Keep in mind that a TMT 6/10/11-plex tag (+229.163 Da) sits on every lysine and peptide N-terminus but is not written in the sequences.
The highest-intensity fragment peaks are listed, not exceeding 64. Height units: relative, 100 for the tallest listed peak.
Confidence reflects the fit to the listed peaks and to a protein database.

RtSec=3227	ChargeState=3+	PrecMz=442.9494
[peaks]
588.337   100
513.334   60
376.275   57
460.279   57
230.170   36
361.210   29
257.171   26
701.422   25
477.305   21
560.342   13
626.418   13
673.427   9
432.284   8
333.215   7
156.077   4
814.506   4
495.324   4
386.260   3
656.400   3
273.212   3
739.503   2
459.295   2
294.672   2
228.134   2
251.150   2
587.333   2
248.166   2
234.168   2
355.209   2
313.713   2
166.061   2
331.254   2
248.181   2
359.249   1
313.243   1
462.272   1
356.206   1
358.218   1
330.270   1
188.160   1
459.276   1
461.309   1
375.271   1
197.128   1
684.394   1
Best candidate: MVQIIHK (confidence 50%) / MVQLLHK (confidence 50%)
Precursor neutral mass: 1325.826 Da
Peaks accounted for for the leading candidate:
- VQ internal, 228.134
- cleaved tag, 230.170
- IH internal, 251.150
- y2^2+, 257.171
- y3^2+, 313.713
- a1, 333.215
- y1-NH3, 359.249
- b1, 361.210
- y1, 376.275
- a2, 432.284
- b2, 460.279
- y2-H2O, 495.324
- y2, 513.334
- a3, 560.342
- b3, 588.337
- y3, 626.418
- a4, 673.427
- b4-NH3, 684.394
- b4, 701.422
- y4, 739.503
- b5, 814.506

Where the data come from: The sample comes from Drosophila melanogaster. The sample: run type: fraction series; strain: w1118; material: thorax (skeletal muscle), male; mixed conditions: age 1 week and 8 weeks; fraction: 13. The sample was digested using trypsin. The fragmentation method was HCD, and the measurements were made on Orbitrap Fusion.